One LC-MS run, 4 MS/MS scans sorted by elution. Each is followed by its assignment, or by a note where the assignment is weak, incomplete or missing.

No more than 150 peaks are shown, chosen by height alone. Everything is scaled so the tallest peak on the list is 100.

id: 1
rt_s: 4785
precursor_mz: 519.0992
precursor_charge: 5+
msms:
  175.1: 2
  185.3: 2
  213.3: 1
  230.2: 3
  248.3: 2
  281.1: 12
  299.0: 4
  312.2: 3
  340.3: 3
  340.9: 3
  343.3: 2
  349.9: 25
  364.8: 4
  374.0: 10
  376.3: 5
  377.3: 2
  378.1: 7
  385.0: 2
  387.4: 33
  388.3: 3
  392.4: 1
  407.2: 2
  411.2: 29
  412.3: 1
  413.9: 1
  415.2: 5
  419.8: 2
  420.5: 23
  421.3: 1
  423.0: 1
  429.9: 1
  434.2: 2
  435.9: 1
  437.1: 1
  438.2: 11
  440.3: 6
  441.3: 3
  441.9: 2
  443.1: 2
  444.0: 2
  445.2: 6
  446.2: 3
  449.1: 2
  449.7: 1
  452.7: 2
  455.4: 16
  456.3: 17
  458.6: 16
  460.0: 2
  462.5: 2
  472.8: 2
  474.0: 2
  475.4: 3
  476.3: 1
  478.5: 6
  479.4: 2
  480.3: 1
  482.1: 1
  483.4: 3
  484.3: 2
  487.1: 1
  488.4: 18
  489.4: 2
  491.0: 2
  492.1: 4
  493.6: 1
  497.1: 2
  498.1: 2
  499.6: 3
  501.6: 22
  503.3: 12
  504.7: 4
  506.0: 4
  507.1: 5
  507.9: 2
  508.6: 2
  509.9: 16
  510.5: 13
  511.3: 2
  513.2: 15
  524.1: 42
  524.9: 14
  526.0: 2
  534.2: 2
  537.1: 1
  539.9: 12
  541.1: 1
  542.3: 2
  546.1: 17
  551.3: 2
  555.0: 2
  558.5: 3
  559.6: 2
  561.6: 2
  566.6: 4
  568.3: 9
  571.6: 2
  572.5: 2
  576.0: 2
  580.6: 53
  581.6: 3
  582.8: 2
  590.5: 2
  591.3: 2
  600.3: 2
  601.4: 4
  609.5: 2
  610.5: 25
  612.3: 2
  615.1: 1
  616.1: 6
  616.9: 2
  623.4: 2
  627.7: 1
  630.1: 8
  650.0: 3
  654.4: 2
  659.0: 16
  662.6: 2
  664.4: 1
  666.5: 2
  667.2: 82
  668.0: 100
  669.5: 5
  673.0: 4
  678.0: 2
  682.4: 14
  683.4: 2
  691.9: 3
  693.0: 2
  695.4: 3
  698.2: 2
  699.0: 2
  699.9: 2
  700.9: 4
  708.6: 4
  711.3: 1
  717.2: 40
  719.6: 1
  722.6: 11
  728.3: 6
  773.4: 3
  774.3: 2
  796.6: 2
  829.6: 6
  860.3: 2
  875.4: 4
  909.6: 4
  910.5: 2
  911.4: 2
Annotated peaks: 376.3: y1, 475.4: y2, 374.0: y4^2, 488.4: y6^2, 546.1: y7^2, 667.2: y9^2, 717.2: y10^2, 909.6: b6, 455.4: b6^2, 524.1: b7^2, 580.6: b8^2, 420.5: b9^3, 458.6: b10^3, 501.6: b11^3, 539.9: b12^3, 568.3: a3, 377.3: y1 iso1, 910.5: b6 iso1
Sequences that fit:
1) (tmt)-IRPTVLHLVNEDNDRDVK(tmt) [high, 90%]
Mods: a TMT 6/10/11-plex tag on the N-terminus and a TMT 6/10/11-plex tag on K18
Explained intensity: 36%
Bond coverage: 10 of 17
Species: Paratrimastix pyriformis
Residues the ladder does not order: I1-L6, N13-D14, R15-D16

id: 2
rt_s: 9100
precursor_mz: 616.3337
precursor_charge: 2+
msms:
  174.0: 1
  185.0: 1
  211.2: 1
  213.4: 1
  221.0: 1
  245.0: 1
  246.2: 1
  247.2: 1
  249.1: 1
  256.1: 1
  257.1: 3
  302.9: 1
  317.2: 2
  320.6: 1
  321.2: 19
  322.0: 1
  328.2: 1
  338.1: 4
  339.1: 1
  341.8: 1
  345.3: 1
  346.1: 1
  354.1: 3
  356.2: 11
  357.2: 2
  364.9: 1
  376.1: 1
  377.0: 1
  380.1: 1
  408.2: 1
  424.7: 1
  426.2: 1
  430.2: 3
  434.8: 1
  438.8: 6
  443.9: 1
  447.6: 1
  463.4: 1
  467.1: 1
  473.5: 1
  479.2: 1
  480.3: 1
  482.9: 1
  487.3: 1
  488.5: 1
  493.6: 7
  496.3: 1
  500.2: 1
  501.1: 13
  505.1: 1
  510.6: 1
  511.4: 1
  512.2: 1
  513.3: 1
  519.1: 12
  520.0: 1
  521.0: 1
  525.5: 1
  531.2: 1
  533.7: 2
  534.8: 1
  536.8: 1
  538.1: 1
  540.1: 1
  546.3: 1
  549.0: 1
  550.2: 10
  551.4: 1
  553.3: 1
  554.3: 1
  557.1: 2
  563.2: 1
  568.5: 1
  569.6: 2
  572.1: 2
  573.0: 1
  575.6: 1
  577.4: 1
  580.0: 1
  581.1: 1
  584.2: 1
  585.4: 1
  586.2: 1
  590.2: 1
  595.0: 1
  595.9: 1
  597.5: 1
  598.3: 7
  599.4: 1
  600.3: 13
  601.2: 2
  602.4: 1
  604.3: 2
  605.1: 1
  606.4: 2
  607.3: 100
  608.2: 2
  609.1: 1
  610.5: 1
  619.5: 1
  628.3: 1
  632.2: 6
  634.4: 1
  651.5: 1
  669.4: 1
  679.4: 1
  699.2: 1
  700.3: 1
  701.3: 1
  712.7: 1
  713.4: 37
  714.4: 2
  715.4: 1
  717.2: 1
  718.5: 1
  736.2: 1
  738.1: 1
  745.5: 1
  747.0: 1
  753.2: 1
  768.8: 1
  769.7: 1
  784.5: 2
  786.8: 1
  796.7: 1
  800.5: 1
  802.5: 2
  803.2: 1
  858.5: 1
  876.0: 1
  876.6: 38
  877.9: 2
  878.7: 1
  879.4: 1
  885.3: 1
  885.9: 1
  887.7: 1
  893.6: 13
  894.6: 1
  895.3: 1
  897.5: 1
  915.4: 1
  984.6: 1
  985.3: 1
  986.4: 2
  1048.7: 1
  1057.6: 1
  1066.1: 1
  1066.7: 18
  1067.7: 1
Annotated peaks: none made
Sequences that fit: unassigned

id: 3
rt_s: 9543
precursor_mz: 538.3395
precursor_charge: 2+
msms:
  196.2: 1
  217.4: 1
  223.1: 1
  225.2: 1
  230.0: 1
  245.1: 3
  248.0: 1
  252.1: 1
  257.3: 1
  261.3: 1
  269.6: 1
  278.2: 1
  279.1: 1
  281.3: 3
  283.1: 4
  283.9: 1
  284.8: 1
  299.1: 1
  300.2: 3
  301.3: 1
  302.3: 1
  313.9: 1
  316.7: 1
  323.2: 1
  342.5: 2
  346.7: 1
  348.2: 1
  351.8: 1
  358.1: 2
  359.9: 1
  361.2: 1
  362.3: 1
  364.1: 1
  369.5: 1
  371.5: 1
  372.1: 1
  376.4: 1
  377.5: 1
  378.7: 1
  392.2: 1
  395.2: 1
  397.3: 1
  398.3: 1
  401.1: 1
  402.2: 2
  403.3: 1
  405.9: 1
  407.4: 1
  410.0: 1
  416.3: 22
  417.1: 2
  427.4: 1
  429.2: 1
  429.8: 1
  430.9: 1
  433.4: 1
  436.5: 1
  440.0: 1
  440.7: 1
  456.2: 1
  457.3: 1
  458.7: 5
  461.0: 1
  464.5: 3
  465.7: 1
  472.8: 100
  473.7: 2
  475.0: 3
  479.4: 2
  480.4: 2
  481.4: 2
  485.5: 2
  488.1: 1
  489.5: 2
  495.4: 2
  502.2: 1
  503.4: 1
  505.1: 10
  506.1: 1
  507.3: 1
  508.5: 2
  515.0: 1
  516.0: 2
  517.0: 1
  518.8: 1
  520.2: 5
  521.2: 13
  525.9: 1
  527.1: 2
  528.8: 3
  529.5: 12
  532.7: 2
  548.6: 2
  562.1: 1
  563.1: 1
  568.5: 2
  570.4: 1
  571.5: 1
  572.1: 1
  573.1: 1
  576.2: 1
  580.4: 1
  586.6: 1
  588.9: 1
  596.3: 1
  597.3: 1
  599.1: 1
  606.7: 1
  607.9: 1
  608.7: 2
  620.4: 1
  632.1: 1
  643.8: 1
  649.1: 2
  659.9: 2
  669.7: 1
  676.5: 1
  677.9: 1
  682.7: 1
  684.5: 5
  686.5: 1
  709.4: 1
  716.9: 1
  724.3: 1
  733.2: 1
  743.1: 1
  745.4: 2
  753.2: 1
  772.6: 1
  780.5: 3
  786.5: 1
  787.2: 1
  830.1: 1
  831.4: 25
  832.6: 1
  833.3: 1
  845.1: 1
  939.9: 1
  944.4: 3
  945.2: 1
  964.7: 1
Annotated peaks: none made
Sequences that fit: no peptide assigned

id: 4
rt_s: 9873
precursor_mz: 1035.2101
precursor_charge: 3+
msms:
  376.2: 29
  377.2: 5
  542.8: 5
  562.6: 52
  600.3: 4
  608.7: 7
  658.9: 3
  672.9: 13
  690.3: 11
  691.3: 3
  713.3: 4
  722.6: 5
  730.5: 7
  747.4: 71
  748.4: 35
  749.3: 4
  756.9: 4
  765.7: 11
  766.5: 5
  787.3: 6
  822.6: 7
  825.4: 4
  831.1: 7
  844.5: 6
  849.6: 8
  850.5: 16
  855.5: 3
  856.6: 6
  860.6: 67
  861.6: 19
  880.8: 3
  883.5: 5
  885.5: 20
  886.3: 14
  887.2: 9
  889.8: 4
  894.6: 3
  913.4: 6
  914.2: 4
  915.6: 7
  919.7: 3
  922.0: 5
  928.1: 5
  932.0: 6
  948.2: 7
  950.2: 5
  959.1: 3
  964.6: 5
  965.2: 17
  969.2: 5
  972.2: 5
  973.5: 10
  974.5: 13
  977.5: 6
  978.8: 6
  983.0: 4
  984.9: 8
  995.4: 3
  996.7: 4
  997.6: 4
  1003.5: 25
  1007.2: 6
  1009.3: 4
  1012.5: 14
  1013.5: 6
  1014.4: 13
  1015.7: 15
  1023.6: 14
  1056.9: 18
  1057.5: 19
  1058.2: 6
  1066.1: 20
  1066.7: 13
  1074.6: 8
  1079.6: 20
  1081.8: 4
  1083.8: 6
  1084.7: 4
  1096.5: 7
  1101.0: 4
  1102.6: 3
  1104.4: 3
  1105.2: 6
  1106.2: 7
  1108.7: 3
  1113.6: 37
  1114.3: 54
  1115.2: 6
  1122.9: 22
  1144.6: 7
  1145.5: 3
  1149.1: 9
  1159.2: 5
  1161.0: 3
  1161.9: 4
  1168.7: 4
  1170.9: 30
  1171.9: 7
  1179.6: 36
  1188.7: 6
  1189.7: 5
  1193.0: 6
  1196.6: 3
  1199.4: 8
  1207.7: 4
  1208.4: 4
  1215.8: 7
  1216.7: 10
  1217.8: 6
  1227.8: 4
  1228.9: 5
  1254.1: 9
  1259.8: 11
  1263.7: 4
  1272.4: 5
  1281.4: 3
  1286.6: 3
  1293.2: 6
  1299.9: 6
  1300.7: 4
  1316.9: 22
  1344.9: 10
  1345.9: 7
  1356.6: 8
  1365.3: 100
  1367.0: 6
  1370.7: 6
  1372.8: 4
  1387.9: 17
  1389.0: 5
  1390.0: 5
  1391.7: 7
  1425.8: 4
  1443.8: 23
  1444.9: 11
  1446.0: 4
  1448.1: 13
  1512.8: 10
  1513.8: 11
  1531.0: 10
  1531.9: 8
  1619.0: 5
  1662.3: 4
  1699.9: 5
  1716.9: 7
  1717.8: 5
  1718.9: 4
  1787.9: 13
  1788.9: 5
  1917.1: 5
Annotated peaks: 562.6: y2, 747.4: y4, 860.6: y5, 1316.9: y9, 1387.9: y10, 831.1: y12^2, 844.5: b5, 1215.8: b9, 1344.9: b10, 1443.8: b11, 1531.0: b12, 1716.9: b13, 1787.9: b14, 1015.7: b16^2, 1066.1: b17^2, 1122.9: b18^2, 1207.7: b20^2, 730.5: y4-17, 1012.5: b7-18, 1512.8: b12-18, 1513.8: b12-17, 885.5: b14-18^2, 1113.6: b18-18^2, 748.4: y4 iso1, 861.6: y5 iso1, 1013.5: b7-18 iso1, 1345.9: b10 iso1, 1389.0: y10 iso1, 1444.9: b11 iso1, 1531.9: b12 iso1, 1717.8: b13 iso1, 1788.9: b14 iso1
Sequences that fit:
1) (tmt)-QELEDSVNAEVSWAQNTIIGQWK(tmt) [very high, 99%]
Mods: a TMT 6/10/11-plex tag on the N-terminus and a TMT 6/10/11-plex tag on K23
Explained intensity: 37%
Bond coverage: 13 of 22
Species: Paratrimastix pyriformis
Residues the ladder does not order: Q1-D5, S6-A9, Q15-N16, W22-K23

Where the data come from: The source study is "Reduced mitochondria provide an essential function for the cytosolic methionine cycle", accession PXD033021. The biological material was derived from Paratrimastix pyriformis. Recorded for this sample: material: cells; tmt channels: differential centrifugation subcellular fractions (LOPIT). Proteolysis was carried out with trypsin. Acquisition details: instrument Orbitrap Fusion, fragmentation CID. MS2 resolution: low (0.5 m/z tolerance).